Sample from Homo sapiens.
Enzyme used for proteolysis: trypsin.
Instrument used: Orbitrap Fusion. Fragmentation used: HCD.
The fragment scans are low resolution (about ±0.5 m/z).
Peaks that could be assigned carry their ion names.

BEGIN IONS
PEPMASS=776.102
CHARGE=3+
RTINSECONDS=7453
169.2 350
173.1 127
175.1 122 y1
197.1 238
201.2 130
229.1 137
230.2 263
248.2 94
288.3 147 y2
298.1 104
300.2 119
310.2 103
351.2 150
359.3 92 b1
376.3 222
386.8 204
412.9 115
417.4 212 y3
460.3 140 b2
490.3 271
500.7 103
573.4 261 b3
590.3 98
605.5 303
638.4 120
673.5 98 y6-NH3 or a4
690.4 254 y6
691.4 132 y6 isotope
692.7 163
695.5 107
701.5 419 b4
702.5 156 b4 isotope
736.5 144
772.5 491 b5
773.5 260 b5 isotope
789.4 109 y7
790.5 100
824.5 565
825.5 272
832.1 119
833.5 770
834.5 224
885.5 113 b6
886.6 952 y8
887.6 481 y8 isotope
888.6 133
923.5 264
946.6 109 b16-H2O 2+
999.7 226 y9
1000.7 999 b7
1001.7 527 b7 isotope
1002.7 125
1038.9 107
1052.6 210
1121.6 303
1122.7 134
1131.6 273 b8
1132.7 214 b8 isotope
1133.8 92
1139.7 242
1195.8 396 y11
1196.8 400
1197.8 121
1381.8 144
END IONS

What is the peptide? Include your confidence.
[+229.1629]-ETLQALDMPVLPVTATEIR (confident)

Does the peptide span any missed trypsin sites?
None present.

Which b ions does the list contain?
b1, b2, b3, b4, b5, b6, b7 and b8.

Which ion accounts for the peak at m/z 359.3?
For m/z 359.3, the assignment is b1: the first residue (E), charge 1+.